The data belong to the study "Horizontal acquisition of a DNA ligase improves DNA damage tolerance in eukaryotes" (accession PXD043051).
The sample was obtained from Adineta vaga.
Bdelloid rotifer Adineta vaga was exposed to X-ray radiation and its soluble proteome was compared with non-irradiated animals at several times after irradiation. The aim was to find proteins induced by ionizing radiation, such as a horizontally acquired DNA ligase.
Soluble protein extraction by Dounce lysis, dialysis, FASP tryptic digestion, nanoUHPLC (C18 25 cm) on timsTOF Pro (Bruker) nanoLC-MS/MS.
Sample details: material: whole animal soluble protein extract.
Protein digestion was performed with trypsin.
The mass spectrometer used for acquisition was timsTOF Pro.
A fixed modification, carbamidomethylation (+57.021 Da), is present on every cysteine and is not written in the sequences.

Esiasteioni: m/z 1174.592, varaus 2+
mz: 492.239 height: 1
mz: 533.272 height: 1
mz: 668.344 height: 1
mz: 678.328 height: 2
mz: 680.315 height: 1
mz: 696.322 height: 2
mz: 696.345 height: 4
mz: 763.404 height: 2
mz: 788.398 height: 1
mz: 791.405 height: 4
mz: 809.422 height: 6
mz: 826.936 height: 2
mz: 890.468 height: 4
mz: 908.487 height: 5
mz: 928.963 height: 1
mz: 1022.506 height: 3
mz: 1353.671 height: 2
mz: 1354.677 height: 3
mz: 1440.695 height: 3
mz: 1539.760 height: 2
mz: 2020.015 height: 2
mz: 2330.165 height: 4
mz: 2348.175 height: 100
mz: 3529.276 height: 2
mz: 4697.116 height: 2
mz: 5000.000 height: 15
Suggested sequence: NTLYGFIVSPAYPHPMADNLK, 90%
Modifications: none
Share of listed intensity explained: 83%
Precursor neutral mass: 2347.169 Da
Residues the ladder does not order: N1-L3, G5-F6, P10-Y12, P13-H14, P15-K21
Ion assignments:
y7+	788.398
y9+ +PH	1022.506
y12+ +PAY	1353.671
y13+ +S	1440.695
y14+ +V	1539.760
y15++ +I	826.936
y17++ +GF	928.963
y18+ +Y	2020.015
b4+	492.239
b6+ +GF	696.345
b7+ +I	809.422
b8+ +V	908.487
b6-H2O+	678.328
b7-H2O+	791.405
b8-H2O+	890.468
a6+	668.344
precursor+	2348.175
y12+ M+1	1354.677